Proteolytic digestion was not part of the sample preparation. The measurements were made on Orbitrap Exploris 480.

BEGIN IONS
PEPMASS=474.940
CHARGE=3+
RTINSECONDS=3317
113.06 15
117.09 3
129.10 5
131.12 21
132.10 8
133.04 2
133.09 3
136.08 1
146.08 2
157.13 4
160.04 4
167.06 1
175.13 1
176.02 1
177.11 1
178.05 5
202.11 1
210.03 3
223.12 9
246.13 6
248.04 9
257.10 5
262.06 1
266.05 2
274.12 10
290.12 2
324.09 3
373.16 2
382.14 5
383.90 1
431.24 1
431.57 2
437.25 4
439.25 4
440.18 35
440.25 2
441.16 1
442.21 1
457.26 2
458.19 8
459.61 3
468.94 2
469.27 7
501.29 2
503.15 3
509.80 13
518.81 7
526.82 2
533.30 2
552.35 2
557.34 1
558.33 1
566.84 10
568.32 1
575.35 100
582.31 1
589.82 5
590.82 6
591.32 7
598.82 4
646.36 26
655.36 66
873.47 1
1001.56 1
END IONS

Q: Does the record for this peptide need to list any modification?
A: Yes, record carbamidomethylation on C2.

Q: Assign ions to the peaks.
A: 132.10 [y1] | 133.04 [imm(C(cam))] | 136.08 [imm(Y)] | 246.13 [a2] | 274.12 [b2] | 383.90 [y9(3+)] | 437.25 [y10(3+)] | 468.94 [p-H2O(3+)] | 469.27 [p-NH3(3+)] | 526.82 [y8(2+)] | 566.84 [y9-NH3(2+)] | 575.35 [y9(2+)] | 582.31 [b9(2+)] | 646.36 [b10(2+)] | 655.36 [y10(2+)]

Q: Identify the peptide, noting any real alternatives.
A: LC[Carbamidomethyl]PGRIRYFKI
Estimated confidence: confident, 99%